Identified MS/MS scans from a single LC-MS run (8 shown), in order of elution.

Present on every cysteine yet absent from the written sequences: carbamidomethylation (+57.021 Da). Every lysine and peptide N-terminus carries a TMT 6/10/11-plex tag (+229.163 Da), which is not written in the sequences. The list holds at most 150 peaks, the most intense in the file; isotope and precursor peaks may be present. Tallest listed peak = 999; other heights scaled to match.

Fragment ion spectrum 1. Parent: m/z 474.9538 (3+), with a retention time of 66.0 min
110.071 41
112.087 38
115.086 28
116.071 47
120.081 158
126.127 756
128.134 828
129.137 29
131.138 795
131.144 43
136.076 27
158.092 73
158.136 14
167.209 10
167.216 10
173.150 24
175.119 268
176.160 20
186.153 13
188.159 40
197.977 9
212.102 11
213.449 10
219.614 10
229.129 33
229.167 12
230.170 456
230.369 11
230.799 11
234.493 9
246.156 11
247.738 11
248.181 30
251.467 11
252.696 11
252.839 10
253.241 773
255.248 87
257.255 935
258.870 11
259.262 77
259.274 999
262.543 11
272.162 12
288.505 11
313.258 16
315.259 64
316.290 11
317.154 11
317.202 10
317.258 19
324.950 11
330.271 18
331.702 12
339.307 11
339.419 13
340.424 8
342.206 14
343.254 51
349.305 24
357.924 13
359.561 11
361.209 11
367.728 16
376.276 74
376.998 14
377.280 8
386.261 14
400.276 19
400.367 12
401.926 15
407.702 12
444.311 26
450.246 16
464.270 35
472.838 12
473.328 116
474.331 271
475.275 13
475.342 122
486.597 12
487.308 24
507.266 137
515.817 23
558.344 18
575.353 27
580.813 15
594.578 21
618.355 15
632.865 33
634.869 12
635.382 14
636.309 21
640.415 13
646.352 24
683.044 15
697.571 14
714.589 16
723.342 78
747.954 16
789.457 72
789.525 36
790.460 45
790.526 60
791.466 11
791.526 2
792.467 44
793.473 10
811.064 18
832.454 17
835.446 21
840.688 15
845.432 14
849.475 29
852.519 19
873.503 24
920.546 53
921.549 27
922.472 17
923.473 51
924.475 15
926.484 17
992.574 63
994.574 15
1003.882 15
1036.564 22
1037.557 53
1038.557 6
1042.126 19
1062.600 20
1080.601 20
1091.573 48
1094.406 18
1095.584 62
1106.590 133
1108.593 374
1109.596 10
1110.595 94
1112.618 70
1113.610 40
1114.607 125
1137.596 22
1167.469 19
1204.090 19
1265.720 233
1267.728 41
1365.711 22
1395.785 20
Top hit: IKSEGGFAR
Confidence: 90%
Peak identities:
y1	175.119
y2	246.156
y4	450.246
y5	507.266
y6	636.309
y7	723.342
y8	1080.601
b1	343.254
b5(2+)	487.308
b6(2+)	515.817
y1-NH3	158.092
y2-NH3	229.129
a1	315.259
immonium R-NH3	112.087
immonium F	120.081
intact tag	230.170
tag reporter	126.127
tag reporter	128.134
tag reporter	129.137
tag reporter	131.138
tag reporter	131.144

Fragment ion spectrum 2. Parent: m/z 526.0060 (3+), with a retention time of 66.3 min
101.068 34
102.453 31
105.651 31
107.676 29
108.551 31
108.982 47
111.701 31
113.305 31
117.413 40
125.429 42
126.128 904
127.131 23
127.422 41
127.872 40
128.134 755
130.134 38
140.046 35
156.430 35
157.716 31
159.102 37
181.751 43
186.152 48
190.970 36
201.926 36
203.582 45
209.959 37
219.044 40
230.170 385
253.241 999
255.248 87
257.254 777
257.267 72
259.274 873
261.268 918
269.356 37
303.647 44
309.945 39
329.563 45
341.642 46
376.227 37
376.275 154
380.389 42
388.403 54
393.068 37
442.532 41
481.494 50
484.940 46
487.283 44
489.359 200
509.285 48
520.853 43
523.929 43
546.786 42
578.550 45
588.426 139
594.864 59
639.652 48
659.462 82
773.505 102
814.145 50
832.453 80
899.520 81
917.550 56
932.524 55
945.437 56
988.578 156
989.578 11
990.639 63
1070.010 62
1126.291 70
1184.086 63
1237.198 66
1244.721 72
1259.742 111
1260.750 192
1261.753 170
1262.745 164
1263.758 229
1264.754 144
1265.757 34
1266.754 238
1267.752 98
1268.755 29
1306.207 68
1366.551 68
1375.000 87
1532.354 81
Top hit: SKENAVLK
Confidence: 90%
Peak identities:
y1	376.275
y2	489.359
y3	588.426
y4	659.462
y5	773.505
b4	917.550
b5	988.578
intact tag	230.170
tag reporter	126.128
tag reporter	127.131
tag reporter	128.134
tag reporter	130.134
b5+i	989.578

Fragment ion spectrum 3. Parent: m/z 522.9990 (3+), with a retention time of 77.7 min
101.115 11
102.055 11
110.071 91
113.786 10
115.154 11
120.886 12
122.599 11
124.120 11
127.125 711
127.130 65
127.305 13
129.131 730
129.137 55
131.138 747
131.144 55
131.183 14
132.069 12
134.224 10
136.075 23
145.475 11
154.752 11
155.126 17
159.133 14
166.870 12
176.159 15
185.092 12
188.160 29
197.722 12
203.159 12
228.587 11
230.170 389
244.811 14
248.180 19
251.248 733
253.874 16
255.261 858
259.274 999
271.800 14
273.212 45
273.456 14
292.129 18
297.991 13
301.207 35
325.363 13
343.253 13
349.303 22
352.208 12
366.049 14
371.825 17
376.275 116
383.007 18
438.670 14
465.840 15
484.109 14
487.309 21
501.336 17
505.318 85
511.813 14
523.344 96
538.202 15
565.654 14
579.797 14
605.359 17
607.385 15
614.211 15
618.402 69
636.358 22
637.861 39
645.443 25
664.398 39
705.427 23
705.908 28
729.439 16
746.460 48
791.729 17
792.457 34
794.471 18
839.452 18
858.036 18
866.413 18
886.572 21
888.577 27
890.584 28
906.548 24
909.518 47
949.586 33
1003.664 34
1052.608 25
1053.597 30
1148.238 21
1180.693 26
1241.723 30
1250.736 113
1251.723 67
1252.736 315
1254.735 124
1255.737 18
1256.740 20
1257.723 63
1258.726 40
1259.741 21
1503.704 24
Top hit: AKYQLEK
Confidence: 90%
Peak identities:
y1	376.275
y2	505.318
y3	618.402
y4	746.460
y5	909.518
b1	301.207
b4	949.586
y2-H2O	487.309
y4-NH3	729.439
a1	273.212
immonium E	102.055
immonium Y	136.075
intact tag	230.170
tag reporter	127.125
tag reporter	127.130
tag reporter	129.131
tag reporter	129.137
tag reporter	131.138
tag reporter	131.144

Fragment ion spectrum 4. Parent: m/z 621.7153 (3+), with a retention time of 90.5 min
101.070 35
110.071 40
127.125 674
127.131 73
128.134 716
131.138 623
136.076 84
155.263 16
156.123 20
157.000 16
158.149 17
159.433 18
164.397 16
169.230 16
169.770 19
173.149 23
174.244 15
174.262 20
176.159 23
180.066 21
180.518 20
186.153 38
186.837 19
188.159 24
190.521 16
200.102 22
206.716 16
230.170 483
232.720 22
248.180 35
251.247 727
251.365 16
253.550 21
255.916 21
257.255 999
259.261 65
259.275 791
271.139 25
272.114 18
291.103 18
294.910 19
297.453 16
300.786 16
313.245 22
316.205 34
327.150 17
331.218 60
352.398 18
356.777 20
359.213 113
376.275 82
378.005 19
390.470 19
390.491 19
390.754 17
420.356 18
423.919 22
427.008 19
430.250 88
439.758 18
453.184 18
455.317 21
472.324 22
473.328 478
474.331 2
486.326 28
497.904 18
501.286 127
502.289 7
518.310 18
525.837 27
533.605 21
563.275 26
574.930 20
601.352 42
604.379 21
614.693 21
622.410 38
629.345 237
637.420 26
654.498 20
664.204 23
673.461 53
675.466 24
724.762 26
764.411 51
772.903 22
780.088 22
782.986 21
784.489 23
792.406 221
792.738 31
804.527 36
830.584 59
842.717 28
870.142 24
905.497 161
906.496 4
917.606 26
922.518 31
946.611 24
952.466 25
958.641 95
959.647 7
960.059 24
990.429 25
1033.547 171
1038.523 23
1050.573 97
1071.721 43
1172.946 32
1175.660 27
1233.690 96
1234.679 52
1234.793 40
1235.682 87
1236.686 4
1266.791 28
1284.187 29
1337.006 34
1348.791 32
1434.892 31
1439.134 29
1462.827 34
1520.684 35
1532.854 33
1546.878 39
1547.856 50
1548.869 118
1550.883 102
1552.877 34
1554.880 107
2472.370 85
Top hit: EAAQYLQKPK
Confidence: 99%
Peak identities:
y1	376.275
y2	473.328
y3	830.584
y4	958.641
y5	1071.721
y6	1234.793
b1	359.213
b2	430.250
b3	501.286
b4	629.345
b5	792.406
b6	905.497
b7	1033.547
y2-H2O	455.317
a1	331.218
a4	601.352
a5	764.411
internal AAQ	271.139
immonium Q	101.070
immonium Y	136.076
intact tag	230.170
tag reporter	127.125
tag reporter	127.131
tag reporter	128.134
tag reporter	131.138
y2+i	474.331
b3+i	502.289
b6+i	906.496
y4+i	959.647

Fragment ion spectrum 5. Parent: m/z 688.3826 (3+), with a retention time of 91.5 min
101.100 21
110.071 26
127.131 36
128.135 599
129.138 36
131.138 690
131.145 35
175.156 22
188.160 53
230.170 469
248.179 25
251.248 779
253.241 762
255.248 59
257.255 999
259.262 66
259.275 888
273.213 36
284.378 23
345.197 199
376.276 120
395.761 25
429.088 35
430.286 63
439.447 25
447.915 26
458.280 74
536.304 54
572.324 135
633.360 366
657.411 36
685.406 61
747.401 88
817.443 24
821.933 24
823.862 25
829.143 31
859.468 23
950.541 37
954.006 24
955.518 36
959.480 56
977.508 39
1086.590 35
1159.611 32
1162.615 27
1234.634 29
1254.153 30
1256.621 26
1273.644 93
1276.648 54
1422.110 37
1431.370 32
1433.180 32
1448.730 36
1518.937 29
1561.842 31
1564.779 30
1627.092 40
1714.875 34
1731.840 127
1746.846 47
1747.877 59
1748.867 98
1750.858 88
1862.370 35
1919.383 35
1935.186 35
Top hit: DINLCNKNPCK
Confidence: 99%
Peak identities:
y1	376.276
y2	536.304
y3	633.360
y4	747.401
b1	345.197
b2	458.280
b3	572.324
b4	685.406
b6	959.480
a2	430.286
a4	657.411
intact tag	230.170
tag reporter	127.131
tag reporter	128.135
tag reporter	129.138
tag reporter	131.138
tag reporter	131.145

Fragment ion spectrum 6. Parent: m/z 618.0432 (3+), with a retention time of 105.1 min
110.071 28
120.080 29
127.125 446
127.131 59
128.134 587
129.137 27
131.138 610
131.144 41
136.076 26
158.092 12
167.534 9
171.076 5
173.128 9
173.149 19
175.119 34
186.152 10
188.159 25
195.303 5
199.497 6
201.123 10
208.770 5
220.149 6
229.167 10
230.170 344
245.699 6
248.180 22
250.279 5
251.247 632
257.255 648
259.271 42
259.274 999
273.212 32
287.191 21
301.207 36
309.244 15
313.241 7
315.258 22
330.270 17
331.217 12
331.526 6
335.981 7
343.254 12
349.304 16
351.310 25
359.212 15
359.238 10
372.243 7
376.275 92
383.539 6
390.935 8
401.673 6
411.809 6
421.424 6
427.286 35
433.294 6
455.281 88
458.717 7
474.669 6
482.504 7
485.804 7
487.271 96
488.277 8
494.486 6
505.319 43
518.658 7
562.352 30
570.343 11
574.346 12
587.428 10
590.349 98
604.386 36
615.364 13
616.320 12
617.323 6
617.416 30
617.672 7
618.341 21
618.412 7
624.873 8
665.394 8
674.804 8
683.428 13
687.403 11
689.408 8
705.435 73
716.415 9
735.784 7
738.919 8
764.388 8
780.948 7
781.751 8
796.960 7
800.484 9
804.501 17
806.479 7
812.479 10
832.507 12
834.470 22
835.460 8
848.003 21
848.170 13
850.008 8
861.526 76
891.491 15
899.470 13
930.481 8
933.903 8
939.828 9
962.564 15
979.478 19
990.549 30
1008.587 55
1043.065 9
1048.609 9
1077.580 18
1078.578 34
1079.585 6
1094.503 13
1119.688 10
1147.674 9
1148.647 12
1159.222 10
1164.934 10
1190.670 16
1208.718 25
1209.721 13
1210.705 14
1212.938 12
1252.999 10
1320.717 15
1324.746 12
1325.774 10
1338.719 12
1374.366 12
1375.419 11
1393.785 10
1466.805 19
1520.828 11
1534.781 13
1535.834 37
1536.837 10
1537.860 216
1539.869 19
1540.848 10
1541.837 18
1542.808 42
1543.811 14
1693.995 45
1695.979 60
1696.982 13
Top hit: AADKFGVTVEK
Confidence: 90%
Peak identities:
y1	376.275
y2	505.319
y3	604.386
y4	705.435
y5	804.501
y6	861.526
y7	1008.587
y8(2+)	683.428
b1	301.207
b2	372.243
b3	487.271
b6	1048.609
b7(2+)	574.346
b8(2+)	624.873
b10(2+)	738.919
b9-H2O(2+)	665.394
a1	273.212
immonium F	120.080
intact tag	230.170
tag reporter	127.125
tag reporter	127.131
tag reporter	128.134
tag reporter	129.137
tag reporter	131.138
tag reporter	131.144
b3+i	488.277

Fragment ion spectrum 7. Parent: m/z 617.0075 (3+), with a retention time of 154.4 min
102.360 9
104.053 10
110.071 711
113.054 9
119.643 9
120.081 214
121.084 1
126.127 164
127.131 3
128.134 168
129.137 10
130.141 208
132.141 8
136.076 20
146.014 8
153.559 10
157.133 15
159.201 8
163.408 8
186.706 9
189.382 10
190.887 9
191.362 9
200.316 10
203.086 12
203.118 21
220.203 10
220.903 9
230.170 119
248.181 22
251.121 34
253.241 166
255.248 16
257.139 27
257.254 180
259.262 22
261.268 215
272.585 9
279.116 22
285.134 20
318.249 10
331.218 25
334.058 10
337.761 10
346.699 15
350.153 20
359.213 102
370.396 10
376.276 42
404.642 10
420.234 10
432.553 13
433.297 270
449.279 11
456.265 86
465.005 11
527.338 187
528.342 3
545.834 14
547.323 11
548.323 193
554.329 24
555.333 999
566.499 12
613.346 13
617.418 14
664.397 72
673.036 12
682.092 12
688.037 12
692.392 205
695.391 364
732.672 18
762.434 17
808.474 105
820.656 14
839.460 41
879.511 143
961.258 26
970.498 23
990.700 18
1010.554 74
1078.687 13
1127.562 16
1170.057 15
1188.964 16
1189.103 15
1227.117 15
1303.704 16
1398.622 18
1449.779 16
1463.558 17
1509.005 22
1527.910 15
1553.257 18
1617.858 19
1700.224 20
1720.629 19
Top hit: EPVHFMAIFDGK
Confidence: 99%
Peak identities:
y1	376.276
y2	433.297
y3	548.323
y4	695.391
y5	808.474
y6	879.511
y7	1010.554
b1	359.213
b2	456.265
b3	555.333
b4	692.392
b4(2+)	346.699
b5	839.460
b5(2+)	420.234
b6	970.498
a1	331.218
a3	527.338
a4	664.397
internal MA	203.086
internal FM-CO	251.121
internal HF-CO	257.139
internal FM	279.116
internal HF	285.134
internal FMA	350.153
immonium M	104.053
immonium H	110.071
immonium F	120.081
intact tag	230.170
tag reporter	126.127
tag reporter	127.131
tag reporter	128.134
tag reporter	129.137
tag reporter	130.141
immonium F+i	121.084
a3+i	528.342

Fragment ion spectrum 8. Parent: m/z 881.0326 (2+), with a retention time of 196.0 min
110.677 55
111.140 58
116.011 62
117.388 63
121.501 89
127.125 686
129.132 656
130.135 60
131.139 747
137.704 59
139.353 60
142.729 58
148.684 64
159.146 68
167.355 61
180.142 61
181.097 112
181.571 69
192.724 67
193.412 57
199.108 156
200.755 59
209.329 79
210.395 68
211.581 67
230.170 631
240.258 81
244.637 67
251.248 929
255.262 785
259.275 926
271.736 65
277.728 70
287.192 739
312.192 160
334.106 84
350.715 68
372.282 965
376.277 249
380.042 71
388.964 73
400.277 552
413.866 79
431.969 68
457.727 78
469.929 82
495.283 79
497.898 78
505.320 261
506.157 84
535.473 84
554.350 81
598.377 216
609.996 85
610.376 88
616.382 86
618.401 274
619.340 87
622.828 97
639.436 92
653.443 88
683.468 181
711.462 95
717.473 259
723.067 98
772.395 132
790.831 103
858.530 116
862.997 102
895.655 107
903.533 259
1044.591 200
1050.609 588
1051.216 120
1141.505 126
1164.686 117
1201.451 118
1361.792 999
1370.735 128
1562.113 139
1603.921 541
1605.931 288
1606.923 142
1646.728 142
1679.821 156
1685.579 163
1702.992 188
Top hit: GIPTIFGEVLEK
Confidence: 99%
Peak identities:
y1	376.277
y2	505.320
y3	618.401
y4	717.473
y6	903.533
y7	1050.609
y10	1361.792
b1	287.192
b2	400.277
b4	598.377
b5	711.462
b6	858.530
b8	1044.591
a2	372.282
a5	683.468
internal IPT	312.192
intact tag	230.170
tag reporter	127.125
tag reporter	129.132
tag reporter	130.135
tag reporter	131.139

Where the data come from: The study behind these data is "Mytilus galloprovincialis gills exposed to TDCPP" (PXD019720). Sample species: Mytilus galloprovincialis. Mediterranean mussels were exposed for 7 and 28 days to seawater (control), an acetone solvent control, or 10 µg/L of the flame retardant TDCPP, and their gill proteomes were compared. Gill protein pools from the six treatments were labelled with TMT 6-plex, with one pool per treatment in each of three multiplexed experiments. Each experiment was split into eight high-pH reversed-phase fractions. Sample conditions: run type: fraction series; material: gills; mixed conditions: control, solvent control (acetone) and TDCPP 10 µg/L at 7 and 28 days; extract: high pH reversed-phase peptide fraction; fraction: fraction 6. Digestion enzyme: trypsin. Recorded on LTQ Orbitrap Elite.